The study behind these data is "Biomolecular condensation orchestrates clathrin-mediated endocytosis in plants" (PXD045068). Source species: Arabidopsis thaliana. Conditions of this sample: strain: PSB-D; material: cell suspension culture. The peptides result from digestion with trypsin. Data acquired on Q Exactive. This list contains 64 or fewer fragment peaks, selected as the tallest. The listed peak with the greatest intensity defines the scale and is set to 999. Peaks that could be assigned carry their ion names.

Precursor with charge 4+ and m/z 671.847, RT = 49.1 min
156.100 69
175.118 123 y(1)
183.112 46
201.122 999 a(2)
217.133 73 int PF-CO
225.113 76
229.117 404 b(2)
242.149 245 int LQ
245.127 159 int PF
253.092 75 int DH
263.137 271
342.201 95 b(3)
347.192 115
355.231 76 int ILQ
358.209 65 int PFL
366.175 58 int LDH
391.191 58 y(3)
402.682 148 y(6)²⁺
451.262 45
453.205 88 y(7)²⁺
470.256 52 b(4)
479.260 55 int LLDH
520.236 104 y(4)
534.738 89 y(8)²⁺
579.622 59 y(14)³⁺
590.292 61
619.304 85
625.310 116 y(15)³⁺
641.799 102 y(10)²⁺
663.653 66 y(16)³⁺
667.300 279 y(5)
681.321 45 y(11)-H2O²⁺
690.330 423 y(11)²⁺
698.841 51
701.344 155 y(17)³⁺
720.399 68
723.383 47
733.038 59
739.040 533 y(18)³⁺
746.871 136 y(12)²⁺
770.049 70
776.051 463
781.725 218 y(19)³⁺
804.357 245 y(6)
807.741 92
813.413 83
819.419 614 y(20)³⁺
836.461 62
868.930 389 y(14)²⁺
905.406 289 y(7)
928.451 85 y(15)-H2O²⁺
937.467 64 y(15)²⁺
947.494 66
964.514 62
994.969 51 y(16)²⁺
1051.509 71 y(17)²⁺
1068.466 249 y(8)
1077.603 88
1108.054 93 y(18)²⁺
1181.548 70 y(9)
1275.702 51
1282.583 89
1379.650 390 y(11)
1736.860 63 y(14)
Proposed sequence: DILQLLDHPFLPTLYTHFETDR
Estimated confidence: 0.99
Mods: none; Theoretical neutral mass: 2683.3646 Da; Backbone bonds with an ion: 18 of 21; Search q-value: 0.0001; Order taken from the database: D1-I2, P9-F10, T20-D21